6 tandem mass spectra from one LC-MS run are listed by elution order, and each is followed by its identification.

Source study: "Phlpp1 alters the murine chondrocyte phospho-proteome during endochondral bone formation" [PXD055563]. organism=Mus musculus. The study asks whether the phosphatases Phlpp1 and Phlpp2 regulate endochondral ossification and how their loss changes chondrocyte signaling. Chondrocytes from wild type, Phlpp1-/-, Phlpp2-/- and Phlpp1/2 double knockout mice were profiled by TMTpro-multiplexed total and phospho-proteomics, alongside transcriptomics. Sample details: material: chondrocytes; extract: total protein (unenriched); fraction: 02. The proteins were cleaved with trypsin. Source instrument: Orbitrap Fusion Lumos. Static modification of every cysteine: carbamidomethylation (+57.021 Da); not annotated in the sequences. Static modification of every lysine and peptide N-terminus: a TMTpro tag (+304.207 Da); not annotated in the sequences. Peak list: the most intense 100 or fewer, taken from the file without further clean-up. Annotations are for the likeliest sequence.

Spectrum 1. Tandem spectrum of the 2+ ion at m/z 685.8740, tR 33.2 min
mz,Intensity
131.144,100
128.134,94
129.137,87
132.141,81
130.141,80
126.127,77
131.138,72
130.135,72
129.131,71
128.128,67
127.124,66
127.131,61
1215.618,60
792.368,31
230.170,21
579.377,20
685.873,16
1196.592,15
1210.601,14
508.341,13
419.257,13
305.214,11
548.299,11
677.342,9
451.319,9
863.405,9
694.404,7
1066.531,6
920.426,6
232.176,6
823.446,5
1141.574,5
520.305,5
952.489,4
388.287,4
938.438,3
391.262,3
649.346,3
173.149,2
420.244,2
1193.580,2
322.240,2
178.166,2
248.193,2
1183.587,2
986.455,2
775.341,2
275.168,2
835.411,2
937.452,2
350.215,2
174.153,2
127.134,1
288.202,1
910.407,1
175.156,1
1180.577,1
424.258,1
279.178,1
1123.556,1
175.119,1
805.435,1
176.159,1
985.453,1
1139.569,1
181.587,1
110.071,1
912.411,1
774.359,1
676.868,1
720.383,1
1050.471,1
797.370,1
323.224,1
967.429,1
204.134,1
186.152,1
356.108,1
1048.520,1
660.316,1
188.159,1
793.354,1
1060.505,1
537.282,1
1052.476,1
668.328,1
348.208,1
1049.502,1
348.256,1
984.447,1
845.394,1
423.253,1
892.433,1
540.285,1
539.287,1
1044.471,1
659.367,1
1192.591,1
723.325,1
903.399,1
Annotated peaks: 451.32 [y(1) +K], 508.34 [y(2) +G], 579.38 [y(3) +A], 694.40 [y(4) +D], 823.45 [y(5) +E], 952.49 [y(6) +E], 419.26 [b(1) +N], 548.30 [b(2) +E], 677.34 [b(3) +E], 792.37 [b(4) +D], 863.41 [b(5) +A], 920.43 [b(6) +G], 805.44 [y(5)-H2O], 660.32 [b(3)-NH3], 774.36 [b(4)-H2O], 775.34 [b(4)-NH3], 845.39 [b(5)-H2O], 903.40 [b(6)-NH3], 391.26 [a(1)], 520.31 [a(2)], 649.35 [a(3)], 835.41 [a(5)], 892.43 [a(6)], 676.87 [p-H2O++], 685.87 [p++], 305.21 [intact tag], 126.13 [reporter ion], 127.12 [reporter ion], 127.13 [reporter ion], 127.13 [reporter ion], 128.13 [reporter ion], 128.13 [reporter ion], 129.13 [reporter ion], 129.14 [reporter ion], 130.14 [reporter ion], 130.14 [reporter ion], 131.14 [reporter ion], 131.14 [reporter ion], 132.14 [reporter ion]
Candidates, best first:
- NEEDAGK | 99%
Modifications: only the fixed ones | Share of listed intensity explained: 85% | Bond coverage: 6 of 6 | From protein: Heterogeneous nuclear ribonucleoprotein A/B (Hnrnpab, Q99020) | Position in protein: 70-76

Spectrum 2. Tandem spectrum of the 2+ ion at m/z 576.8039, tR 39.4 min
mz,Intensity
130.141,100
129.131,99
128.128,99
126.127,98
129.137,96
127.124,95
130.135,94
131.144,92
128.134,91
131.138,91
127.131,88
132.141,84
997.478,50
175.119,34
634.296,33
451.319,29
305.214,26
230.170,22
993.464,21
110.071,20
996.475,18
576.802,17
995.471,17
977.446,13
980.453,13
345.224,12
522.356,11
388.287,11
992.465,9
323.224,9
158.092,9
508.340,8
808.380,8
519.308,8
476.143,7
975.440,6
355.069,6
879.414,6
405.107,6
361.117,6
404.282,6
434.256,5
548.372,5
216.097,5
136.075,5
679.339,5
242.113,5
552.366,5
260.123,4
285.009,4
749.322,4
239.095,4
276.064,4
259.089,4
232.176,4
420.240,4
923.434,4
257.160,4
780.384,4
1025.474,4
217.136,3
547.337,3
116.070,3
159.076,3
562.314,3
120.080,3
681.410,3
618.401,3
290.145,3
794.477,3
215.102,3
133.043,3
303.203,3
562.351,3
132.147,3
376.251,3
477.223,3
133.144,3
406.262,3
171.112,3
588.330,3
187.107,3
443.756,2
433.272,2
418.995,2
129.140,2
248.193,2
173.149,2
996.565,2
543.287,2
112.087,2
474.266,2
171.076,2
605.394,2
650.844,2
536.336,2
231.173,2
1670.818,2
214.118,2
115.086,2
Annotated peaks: 175.12 [y(1) +R], 345.22 [y(3) +AV], 474.27 [y(4) +E], 634.30 [y(5) +C], 749.32 [y(6) +D], 404.28 [b(1) +V], 519.31 [b(2) +D], 679.34 [b(3) +C], 808.38 [b(4) +E], 879.41 [b(5) +A], 158.09 [y(1)-NH3], 257.16 [y(2)-NH3], 780.38 [a(4)], 576.80 [p++], 361.12 [int. CEA], 405.11 [int. DCE], 476.14 [int. DCEA], 112.09 [immonium R-NH3], 133.04 [immonium C(cam)], 305.21 [intact tag], 126.13 [reporter ion], 127.12 [reporter ion], 127.13 [reporter ion], 128.13 [reporter ion], 128.13 [reporter ion], 129.13 [reporter ion], 129.14 [reporter ion], 129.14 [reporter ion], 130.14 [reporter ion], 130.14 [reporter ion], 131.14 [reporter ion], 131.14 [reporter ion], 132.14 [reporter ion], 132.15 [reporter ion], 133.14 [reporter ion]
Candidates, best first:
- VDCEAVR | 99%
Modifications: only the fixed ones | Share of listed intensity explained: 76% | Bond coverage: 6 of 6 | From protein: NAD-dependent protein deacetylase sirtuin-1 (Sirt1, Q923E4) | Position in protein: 370-376

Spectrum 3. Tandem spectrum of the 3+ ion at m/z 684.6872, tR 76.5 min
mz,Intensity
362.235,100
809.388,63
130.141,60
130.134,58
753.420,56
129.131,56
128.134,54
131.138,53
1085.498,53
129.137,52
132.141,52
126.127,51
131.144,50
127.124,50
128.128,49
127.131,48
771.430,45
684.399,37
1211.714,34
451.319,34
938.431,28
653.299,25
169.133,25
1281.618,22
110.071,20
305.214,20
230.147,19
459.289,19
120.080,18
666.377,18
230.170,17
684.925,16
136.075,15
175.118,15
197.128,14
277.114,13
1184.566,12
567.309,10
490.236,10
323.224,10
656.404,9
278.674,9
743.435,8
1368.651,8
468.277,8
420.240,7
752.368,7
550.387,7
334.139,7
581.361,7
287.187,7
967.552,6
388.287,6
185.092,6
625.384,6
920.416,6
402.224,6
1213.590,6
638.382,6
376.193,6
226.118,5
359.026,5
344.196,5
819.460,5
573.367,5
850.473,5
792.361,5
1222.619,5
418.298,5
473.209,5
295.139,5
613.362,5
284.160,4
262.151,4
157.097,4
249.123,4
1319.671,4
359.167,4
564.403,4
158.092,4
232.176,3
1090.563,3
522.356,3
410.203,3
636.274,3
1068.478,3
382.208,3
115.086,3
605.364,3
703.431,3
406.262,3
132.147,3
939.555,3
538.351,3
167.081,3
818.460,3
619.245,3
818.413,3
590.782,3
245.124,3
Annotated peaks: 175.12 [y(1) +R], 262.15 [y(2) +S], 376.19 [y(3) +N], 490.24 [y(4) +N], 653.30 [y(5) +Y], 752.37 [y(6) +V], 809.39 [y(7) +G], 938.43 [y(8) +E], 1085.50 [y(9) +F], 1184.57 [y(10) +V], 1281.62 [y(11) +P], 1368.65 [y(12) +S], 362.24 [b(1) +G], 459.29 [b(2) +P], 771.43 [b(5) +PQS], 967.55 [b(7) +PV], 158.09 [y(1)-NH3], 245.12 [y(2)-NH3], 359.17 [y(3)-NH3], 473.21 [y(4)-NH3], 636.27 [y(5)-NH3], 792.36 [y(7)-NH3], 920.42 [y(8)-H2O], 1068.48 [y(9)-NH3], 753.42 [b(5)-H2O], 850.47 [b(6)-H2O], 743.44 [a(5)], 939.56 [a(7)], 157.10 [int. GV], 167.08 [int. SP-H2O], 169.13 [int. PV-CO], 185.09 [int. SP], 197.13 [int. PV], 226.12 [int. PQ], 284.16 [int. SPV], 334.14 [int. FEG], 344.20 [int. PVF], 410.20 [int. PPQS], 120.08 [immonium F], 136.08 [immonium Y], 305.21 [intact tag], 126.13 [reporter ion], 127.12 [reporter ion], 127.13 [reporter ion], 128.13 [reporter ion], 128.13 [reporter ion], 129.13 [reporter ion], 129.14 [reporter ion], 130.13 [reporter ion], 130.14 [reporter ion], 131.14 [reporter ion], 131.14 [reporter ion], 132.14 [reporter ion], 132.15 [reporter ion]
Candidates, best first:
- GPPQSPVFEGVYNNSR | 99%
Modifications: only the fixed ones | Share of listed intensity explained: 77% | Bond coverage: 14 of 15 | From protein: Ataxin-2-like protein (Atxn2l, Q7TQH0) | Position in protein: 105-120

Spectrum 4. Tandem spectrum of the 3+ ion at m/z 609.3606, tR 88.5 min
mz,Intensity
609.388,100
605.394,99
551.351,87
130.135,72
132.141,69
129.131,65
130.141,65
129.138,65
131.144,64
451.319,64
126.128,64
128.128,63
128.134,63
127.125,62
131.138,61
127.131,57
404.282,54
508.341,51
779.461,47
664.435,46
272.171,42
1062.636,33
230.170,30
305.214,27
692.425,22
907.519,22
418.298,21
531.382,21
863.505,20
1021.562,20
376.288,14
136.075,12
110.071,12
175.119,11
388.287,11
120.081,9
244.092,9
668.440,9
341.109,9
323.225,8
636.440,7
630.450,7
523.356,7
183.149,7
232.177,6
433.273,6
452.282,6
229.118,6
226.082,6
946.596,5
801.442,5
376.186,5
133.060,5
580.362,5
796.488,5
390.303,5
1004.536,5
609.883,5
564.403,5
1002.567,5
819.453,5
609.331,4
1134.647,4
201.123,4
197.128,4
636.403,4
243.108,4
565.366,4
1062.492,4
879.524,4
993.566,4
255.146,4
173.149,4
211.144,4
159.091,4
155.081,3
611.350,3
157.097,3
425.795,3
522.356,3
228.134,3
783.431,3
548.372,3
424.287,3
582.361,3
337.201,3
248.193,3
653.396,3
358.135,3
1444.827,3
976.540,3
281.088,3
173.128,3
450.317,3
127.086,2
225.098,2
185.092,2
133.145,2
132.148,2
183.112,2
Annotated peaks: 451.32 [y(1) +K], 508.34 [y(2) +G], 605.39 [y(3) +P], 692.43 [y(4) +S], 404.28 [b(1) +V], 551.35 [b(2) +F], 664.44 [b(3) +I], 779.46 [b(4) +D], 907.52 [b(5) +Q], 1021.56 [b(6) +N], 1134.65 [b(7) +L], 1004.54 [b(6)-NH3], 376.29 [a(1)], 523.36 [a(2)], 636.44 [a(3)], 879.52 [a(5)], 993.57 [a(6)], 127.09 [int. PG-CO], 155.08 [int. PG], 157.10 [int. SP-CO], 173.13 [int. LS-CO], 183.11 [int. LS-H2O], 185.09 [int. SP], 201.12 [int. LS], 228.13 [int. NL], 229.12 [int. ID], 243.11 [int. QN], 244.09 [int. DQ], 358.14 [int. DQN], 376.19 [int. FID], 120.08 [immonium F], 305.21 [intact tag], 126.13 [reporter ion], 127.13 [reporter ion], 127.13 [reporter ion], 128.13 [reporter ion], 128.13 [reporter ion], 129.13 [reporter ion], 129.14 [reporter ion], 130.14 [reporter ion], 130.14 [reporter ion], 131.14 [reporter ion], 131.14 [reporter ion], 132.14 [reporter ion], 132.15 [reporter ion], 133.15 [reporter ion]
Candidates, best first:
- VFIDQNLSPGK | 99%
Modifications: only the fixed ones | Share of listed intensity explained: 74% | Bond coverage: 10 of 10 | From protein: Transcription factor Dp-1 (Tfdp1, Q08639) | Position in protein: 16-26

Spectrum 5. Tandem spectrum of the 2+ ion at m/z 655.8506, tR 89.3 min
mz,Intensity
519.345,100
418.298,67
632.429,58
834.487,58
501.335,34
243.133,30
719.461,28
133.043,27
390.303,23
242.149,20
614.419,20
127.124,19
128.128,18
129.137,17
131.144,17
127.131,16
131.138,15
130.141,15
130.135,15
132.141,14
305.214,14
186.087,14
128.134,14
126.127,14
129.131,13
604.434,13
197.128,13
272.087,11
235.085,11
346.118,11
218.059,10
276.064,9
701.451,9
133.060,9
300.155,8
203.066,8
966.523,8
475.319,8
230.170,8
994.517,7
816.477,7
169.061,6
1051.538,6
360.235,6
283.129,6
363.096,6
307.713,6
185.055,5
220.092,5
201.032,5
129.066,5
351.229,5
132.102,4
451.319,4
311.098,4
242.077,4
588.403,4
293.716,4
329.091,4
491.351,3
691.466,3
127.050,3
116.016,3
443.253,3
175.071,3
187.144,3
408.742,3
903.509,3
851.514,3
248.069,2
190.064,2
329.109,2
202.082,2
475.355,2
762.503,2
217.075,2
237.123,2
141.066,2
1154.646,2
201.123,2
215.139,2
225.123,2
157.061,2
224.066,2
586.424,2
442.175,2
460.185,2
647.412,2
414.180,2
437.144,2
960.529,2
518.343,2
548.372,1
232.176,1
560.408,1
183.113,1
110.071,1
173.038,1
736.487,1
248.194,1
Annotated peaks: 418.30 [b(1) +I], 519.35 [b(2) +T], 632.43 [b(3) +I], 719.46 [b(4) +S], 834.49 [b(5) +D], 994.52 [b(6) +C], 1051.54 [b(7) +G], 242.15 [y(2)-H2O], 243.13 [y(2)-NH3], 300.16 [y(3)-NH3], 460.19 [y(4)-NH3], 501.34 [b(2)-H2O], 614.42 [b(3)-H2O], 701.45 [b(4)-H2O], 816.48 [b(5)-H2O], 390.30 [a(1)], 491.35 [a(2)], 604.43 [a(3)], 691.47 [a(4)], 966.52 [a(6)], 175.07 [int. SD-CO], 183.11 [int. IS-H2O], 185.06 [int. SD-H2O], 186.09 [int. GQ], 187.14 [int. TI-CO], 190.06 [int. CG-CO], 197.13 [int. TI-H2O], 201.12 [int. IS], 203.07 [int. SD], 215.14 [int. TI], 218.06 [int. CG], 248.07 [int. DC-CO], 276.06 [int. DC], 346.12 [int. CGQ], 363.10 [int. SDC], 133.04 [immonium C(cam)], 305.21 [intact tag], 126.13 [reporter ion], 127.12 [reporter ion], 127.13 [reporter ion], 128.13 [reporter ion], 128.13 [reporter ion], 129.13 [reporter ion], 129.14 [reporter ion], 130.14 [reporter ion], 130.14 [reporter ion], 131.14 [reporter ion], 131.14 [reporter ion], 132.14 [reporter ion]
Candidates, best first:
- ITISDCGQL | 99%
Modifications: only the fixed ones | Share of listed intensity explained: 82% | Bond coverage: 7 of 8 | From protein: Peptidyl-prolyl cis-trans isomerase A (Ppia, P17742) | Position in protein: 156-164

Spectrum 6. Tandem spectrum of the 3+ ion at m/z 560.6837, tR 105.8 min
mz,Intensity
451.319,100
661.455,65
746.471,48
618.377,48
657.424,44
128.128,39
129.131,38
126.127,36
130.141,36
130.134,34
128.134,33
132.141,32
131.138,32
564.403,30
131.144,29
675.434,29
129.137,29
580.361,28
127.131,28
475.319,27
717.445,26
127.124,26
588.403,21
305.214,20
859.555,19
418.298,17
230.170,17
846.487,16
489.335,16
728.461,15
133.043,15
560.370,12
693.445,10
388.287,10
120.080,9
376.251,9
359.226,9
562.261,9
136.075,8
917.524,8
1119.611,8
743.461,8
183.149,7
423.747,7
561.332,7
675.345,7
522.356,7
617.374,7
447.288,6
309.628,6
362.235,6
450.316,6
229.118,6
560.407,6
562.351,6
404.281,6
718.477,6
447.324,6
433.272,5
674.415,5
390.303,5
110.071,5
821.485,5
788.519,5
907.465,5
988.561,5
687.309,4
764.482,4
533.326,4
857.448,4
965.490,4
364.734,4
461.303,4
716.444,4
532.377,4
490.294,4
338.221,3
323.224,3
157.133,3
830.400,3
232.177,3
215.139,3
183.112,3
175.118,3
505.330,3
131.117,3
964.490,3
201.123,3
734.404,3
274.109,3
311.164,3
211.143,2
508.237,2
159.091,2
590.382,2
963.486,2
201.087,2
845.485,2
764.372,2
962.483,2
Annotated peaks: 451.32 [y(1) +K], 564.40 [y(2) +L], 661.46 [y(3) +P], 821.49 [y(4) +C], 362.24 [b(1) +G], 475.32 [b(2) +L], 588.40 [b(3) +I], 675.43 [b(4) +S], 746.47 [b(5) +A], 859.56 [b(6) +L], 657.42 [b(4)-H2O], 728.46 [b(5)-H2O], 447.32 [a(2)], 718.48 [a(5)], 183.11 [int. IS-H2O], 183.15 [int. PL-CO], 201.12 [int. IS], 211.14 [int. PL], 133.04 [immonium C(cam)], 305.21 [intact tag], 126.13 [reporter ion], 127.12 [reporter ion], 127.13 [reporter ion], 128.13 [reporter ion], 128.13 [reporter ion], 129.13 [reporter ion], 129.14 [reporter ion], 130.13 [reporter ion], 130.14 [reporter ion], 131.14 [reporter ion], 131.14 [reporter ion], 132.14 [reporter ion]
Candidates, best first:
- GLISALCPLK | 99%
Modifications: only the fixed ones | Share of listed intensity explained: 65% | Bond coverage: 9 of 9 | From protein: Monocyte differentiation antigen CD14 (Cd14, P10810) | Position in protein: 207-216
Probably co-isolated: LAEVEAALEK (3+), giving 489.34 [b(2)], 580.36 [y(2)], 618.38 [b(3)], 693.45 [y(3)], 717.45 [b(4)], 764.48 [y(4)], 846.49 [b(5)], 917.52 [b(6)], 988.56 [b(7)]